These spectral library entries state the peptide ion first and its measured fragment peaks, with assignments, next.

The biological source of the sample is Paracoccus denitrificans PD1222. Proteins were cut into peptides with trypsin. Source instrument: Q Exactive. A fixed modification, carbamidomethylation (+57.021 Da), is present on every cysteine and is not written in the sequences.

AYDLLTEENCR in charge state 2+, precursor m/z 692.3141
[101.07, 21]
[102.06, 16] = Imm-E
[110.07, 210]
[112.09, 19] = Imm-R-17
[129.10, 55]
[136.08, 427] = Imm-Y
[143.08, 15]
[147.11, 25]
[155.08, 19]
[155.12, 18]
[171.11, 23]
[173.13, 88]
[175.12, 205] = y1
[183.15, 23]
[185.13, 29]
[185.17, 25]
[195.09, 97]
[197.13, 31] = LT-18 internal
[199.14, 21]
[199.18, 18] = LL-28 internal
[201.12, 188] = DL-28 internal
[207.11, 554] = a2
[211.15, 17]
[214.16, 49]
[215.14, 22] = LT internal
[227.18, 30] = LL internal
[228.14, 16]
[229.12, 122] = DL internal
[235.11, 289] = b2
[279.10, 175] = YD internal
[287.41, 16]
[300.16, 26]
[303.17, 22]
[318.12, 17] = y2-17
[335.15, 31] = y2
[339.16, 19]
[342.20, 71] = DLL internal
[350.13, 988] = b3
[392.18, 52] = YDL internal
[413.24, 73]
[418.20, 56]
[432.17, 18] = y3-17
[435.23, 85] = a4
[449.19, 106] = y3
[463.22, 157] = b4
[548.31, 51]
[578.24, 186] = y4
[707.28, 254] = y5
[746.25, 23]
[764.29, 24]
[774.40, 23]
[790.31, 20]
[808.33, 1000] = y6
[825.35, 26]
[903.40, 47] = y7-18
[904.39, 50] = y7-17
[921.41, 539] = y7
[927.49, 49]
[928.51, 53]
[1016.49, 22] = y8-18
[1034.49, 146] = y8
[1149.52, 278] = y9
[1190.59, 24]
[1247.60, 79]
ID confidence: 0.99

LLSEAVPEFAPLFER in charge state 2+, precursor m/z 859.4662
[120.08, 32] = Imm-F
[136.08, 18]
[171.11, 30] = AV internal
[175.12, 61] = y1
[185.17, 78]
[199.18, 96] = a2
[201.09, 31] = EA internal
[201.12, 30] = LS internal
[203.12, 15]
[213.16, 204]
[215.14, 31]
[217.08, 72] = SE internal
[227.10, 18] = PE internal
[227.18, 78] = b2
[231.12, 36]
[243.14, 25]
[263.10, 13]
[270.11, 33] = SEA-18 internal
[284.20, 46]
[288.12, 186] = SEA internal
[296.20, 17] = b3-18
[300.16, 17] = EAV internal
[312.16, 19]
[312.23, 89]
[314.21, 37] = b3
[359.19, 30]
[369.18, 51]
[373.21, 15]
[374.17, 14] = PEF internal
[383.19, 42]
[387.19, 69] = SEAV internal
[401.20, 120] = LSEA internal
[443.25, 15] = b4
[455.25, 15]
[469.27, 32]
[472.28, 14]
[482.26, 77]
[486.29, 32] = a5
[496.28, 48] = b5-18
[500.27, 108]
[514.29, 57] = b5
[553.29, 18] = y9^2
[553.79, 19] = y9^2 M+1
[568.34, 28]
[595.35, 31] = b6-18
[613.35, 14] = b6
[661.37, 51] = y5
[730.44, 13]
[731.45, 17]
[732.40, 16] = y6
[843.53, 17]
[879.48, 71] = y7
[971.58, 37]
[972.59, 45]
[1088.57, 14]
[1105.57, 1000] = y9
[1191.68, 33]
[1192.68, 54]
[1193.67, 15]
[1204.64, 85] = y10
[1275.68, 58] = y11
[1293.72, 54]
[1406.81, 19]
[1491.74, 33] = y13
ID confidence: 0.99

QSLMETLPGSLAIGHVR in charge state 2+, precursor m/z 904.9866
[129.10, 15]
[136.08, 19]
[143.12, 16] = IG-28 internal
[147.08, 20]
[147.11, 19]
[159.09, 18]
[171.11, 18] = IG internal
[175.12, 31] = y1
[197.13, 16]
[198.09, 24] = b2-18
[201.12, 16] = SL internal
[216.10, 58] = b2
[226.12, 21]
[244.13, 202]
[261.09, 63] = ME internal
[294.15, 20]
[311.17, 32] = b3-18
[312.16, 26] = b3-17
[329.18, 104] = b3
[333.19, 21]
[344.13, 34]
[362.14, 16]
[367.20, 79]
[394.21, 16]
[442.22, 21] = b4-18
[443.20, 77] = b4-17
[468.27, 68] = y4
[571.26, 22] = b5-18
[581.35, 20] = y5
[639.32, 23]
[652.39, 29] = y6
[655.27, 62]
[672.30, 34] = b6-18
[673.29, 22] = b6-17
[690.32, 25] = b6
[765.47, 18] = y7
[785.38, 19] = b7-18
[829.40, 57]
[895.98, 21] = precursor-18^2
[896.50, 30]
[909.53, 33] = y9
[989.55, 28] = y10-17
[1006.58, 1000] = y10
[1119.66, 119] = y11
[1220.70, 171] = y12
[1331.72, 20]
[1349.76, 121] = y13
[1441.63, 23]
[1480.80, 92] = y14
[1593.91, 24]
ID confidence: 0.99